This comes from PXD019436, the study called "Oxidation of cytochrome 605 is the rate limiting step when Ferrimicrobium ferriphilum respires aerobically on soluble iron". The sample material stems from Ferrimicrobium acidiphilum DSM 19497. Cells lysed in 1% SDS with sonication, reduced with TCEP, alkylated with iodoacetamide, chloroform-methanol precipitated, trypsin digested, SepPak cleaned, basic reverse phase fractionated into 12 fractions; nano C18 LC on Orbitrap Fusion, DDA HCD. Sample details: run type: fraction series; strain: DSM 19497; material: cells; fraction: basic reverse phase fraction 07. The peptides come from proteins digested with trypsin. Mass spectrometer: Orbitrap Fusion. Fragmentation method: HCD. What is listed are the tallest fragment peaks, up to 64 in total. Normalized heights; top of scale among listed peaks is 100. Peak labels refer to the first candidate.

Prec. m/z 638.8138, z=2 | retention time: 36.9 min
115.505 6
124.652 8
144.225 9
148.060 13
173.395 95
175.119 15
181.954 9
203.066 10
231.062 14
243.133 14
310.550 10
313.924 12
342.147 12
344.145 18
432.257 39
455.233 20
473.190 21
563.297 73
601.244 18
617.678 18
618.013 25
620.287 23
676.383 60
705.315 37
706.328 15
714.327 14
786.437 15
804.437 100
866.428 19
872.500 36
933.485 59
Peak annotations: y1 175.119; a2 203.066; b2 231.062; internal LE 243.133; b3 344.145; y4 432.257; b4 473.190; y5 563.297; b5 601.244; y6 676.383; b6 714.327; y7-18 786.437; y7 804.437; y8 933.485
Putative peptide: DDLEQIMSVAR
Reliability: 99%
Formula: C52H89N15O20S; Mass error: +0.1 ppm; Intensity explained: 56%; Backbone bonds with an ion: 7 of 10; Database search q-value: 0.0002; Precursor neutral mass: 1275.613 Da; Order not shown by the fragments: S8-A10